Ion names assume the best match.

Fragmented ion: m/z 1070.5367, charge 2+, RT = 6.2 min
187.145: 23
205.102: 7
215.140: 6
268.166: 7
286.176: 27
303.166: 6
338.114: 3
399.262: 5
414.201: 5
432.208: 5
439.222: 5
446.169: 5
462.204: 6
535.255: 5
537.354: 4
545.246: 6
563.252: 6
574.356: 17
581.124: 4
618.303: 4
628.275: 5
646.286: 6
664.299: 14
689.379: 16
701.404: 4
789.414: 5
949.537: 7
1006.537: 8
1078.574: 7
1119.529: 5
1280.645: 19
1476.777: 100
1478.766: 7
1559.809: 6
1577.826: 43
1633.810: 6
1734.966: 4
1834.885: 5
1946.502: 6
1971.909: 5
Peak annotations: y5 574.356; y6 +D 689.379; y8 +FL 949.537; y9 +E 1078.574; y11 +AM 1280.645; y13 +PV 1476.777; y14 +T 1577.826; y14^2 789.414; b6 563.252; b7 +T 664.299; y14-18 1559.809; b5-18 446.169; b6-18 545.246; b7-18 646.286; a2 205.102; a6 535.255; internal PVA 268.166
Proposed peptide: TMSSGVTPVAMEFLDNLSIK, 90%
Mods: none; Formula: C93H154N22O31S2; Precursor error: -0.2 ppm; Backbone bonds with an ion: 7 of 19; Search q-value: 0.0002; Order not fixed by the main ion series: T1-V6, P8-V9, A10-M11, F13-L14, N16-K20

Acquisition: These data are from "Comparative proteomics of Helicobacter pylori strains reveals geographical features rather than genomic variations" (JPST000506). Recorded for this sample: organism: Helicobacter pylori. Peptides were produced with trypsin as the protease.